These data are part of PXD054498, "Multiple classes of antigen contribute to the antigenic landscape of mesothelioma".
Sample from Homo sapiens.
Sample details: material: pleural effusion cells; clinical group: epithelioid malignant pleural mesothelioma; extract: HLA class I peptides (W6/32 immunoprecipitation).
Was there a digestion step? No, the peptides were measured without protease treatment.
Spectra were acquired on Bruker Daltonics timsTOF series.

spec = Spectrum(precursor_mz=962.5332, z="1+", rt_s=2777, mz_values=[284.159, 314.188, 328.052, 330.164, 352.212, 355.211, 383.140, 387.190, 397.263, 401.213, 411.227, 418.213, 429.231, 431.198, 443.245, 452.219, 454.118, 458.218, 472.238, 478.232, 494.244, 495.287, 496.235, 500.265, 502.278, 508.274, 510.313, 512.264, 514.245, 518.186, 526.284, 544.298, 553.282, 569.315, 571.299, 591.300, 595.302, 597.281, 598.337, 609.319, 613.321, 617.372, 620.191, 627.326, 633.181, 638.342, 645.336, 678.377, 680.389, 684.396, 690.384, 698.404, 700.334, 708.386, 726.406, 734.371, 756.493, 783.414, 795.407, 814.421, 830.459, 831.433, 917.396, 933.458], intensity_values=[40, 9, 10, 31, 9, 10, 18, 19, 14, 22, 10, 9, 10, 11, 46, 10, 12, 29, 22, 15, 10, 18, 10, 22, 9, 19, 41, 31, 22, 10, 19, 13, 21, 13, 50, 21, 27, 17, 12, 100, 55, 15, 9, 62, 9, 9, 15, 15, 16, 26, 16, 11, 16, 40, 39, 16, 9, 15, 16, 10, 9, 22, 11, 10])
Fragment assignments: b3 +SEL 330.164; b4 +L 443.245; b5 +T 544.298; b6 +T 645.336; b8 +VS 831.433; y5-H2O 502.278; b5-H2O 526.284; b6-H2O 627.326; b7-H2O 726.406
Sequence: SELLTTVSL
Match probability: 99%
Modifications: none; Monoisotopic mass: 961.5332 Da; Share of listed intensity explained: 20%; Precursor neutral mass: 961.526 Da; Order not shown by the fragments: S1-L3, V7-S8